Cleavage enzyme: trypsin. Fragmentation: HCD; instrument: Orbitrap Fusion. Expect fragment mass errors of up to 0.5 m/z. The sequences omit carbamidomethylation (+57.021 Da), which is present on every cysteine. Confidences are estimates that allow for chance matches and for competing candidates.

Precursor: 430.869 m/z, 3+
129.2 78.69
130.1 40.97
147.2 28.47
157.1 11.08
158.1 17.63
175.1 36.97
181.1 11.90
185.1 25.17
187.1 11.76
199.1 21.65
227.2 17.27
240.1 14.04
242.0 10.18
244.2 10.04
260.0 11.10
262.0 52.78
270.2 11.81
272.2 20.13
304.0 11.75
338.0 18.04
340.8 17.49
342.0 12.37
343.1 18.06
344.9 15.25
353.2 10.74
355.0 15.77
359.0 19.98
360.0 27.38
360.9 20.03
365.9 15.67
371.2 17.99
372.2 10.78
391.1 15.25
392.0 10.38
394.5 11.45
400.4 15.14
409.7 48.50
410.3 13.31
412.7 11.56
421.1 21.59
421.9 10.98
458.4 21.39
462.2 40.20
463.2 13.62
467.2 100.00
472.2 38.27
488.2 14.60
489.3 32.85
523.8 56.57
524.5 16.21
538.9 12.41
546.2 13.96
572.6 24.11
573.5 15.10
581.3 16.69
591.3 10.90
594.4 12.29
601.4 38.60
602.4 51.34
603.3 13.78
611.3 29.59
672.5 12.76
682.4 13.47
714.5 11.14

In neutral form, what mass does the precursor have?
1289.585 Da, which is the difference m/z − 1.00728 multiplied by 3.

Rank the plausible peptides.
EDLDRAEAESR (almost certain)

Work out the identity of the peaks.
467.2,y8^2+
523.8,y9^2+
262.0,y2
409.7,y7^2+
462.2,y4
175.1,y1
581.3,y10^2+
391.1,y3
463.2,y4 iso1
157.1,y1-H2O
591.3,y5